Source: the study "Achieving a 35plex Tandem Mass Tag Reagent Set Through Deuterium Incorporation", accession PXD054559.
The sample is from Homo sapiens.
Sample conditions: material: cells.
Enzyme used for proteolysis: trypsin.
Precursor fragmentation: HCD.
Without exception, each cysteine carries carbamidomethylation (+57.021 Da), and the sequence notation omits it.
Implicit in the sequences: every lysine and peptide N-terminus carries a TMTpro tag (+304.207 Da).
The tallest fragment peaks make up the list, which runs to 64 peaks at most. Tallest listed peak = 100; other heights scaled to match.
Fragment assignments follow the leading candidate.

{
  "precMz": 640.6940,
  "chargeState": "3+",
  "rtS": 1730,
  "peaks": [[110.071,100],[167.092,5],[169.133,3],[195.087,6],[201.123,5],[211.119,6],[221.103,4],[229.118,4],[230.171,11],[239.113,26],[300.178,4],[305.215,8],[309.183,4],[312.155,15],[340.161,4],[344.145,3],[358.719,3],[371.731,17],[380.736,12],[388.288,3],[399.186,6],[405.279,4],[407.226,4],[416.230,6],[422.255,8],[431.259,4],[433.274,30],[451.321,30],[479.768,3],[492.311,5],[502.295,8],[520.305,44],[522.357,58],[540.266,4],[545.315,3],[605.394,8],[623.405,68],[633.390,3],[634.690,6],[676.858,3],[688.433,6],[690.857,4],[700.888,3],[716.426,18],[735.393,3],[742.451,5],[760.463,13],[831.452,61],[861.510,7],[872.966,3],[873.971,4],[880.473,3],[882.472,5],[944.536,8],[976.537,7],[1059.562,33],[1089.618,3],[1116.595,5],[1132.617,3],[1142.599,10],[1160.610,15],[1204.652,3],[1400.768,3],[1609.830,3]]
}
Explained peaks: 110.071: immonium H | 201.123: int. DI-CO | 211.119: int. TH-CO | 221.103: int. TH-H2O | 229.118: int. DI | 239.113: int. TH | 305.215: whole tag | 312.155: int. PVD | 340.161: int. THT | 344.145: int. DID | 371.731: y4-H2O^2+ | 380.736: y4^2+ | 399.186: int. SPVD | 405.279: a1 | 422.255: y5-H2O^2+ | 431.259: y5^2+ | 433.274: b1 | 451.321: y1 | 479.768: y6-H2O^2+ | 492.311: a2 | 502.295: b2-H2O | 520.305: b2 | 522.357: y2 | 540.266: int. PVDID | 545.315: y7^2+ | 605.394: y3-H2O | 623.405: y3 | 634.690: precursor-H2O^3+ | 688.433: a4 | 690.857: b10-H2O^2+ | 700.888: y10^2+ | 716.426: b4 | 742.451: y4-H2O | 760.463: y4 | 831.452: b5 | 861.510: y5 | 944.536: b6 | 976.537: y6 | 1059.562: b7 | 1089.618: y7 | 1132.617: a8 | 1142.599: b8-H2O | 1160.610: b8 | 1204.652: y8 | 1400.768: y10
Top candidate: QSPVDIDTHTAK, 0.99
Chemical formula: C71[13C]14H140N18[15N]4O27; Calculated monoisotopic mass: 1919.0609 Da; Share of listed intensity explained: 90%; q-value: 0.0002; From protein: Carbonic anhydrase 2 (CA2, P00918); Residues: 28-39; Neutral mass: 1919.060 Da; Stretches of unproven order: P3-V4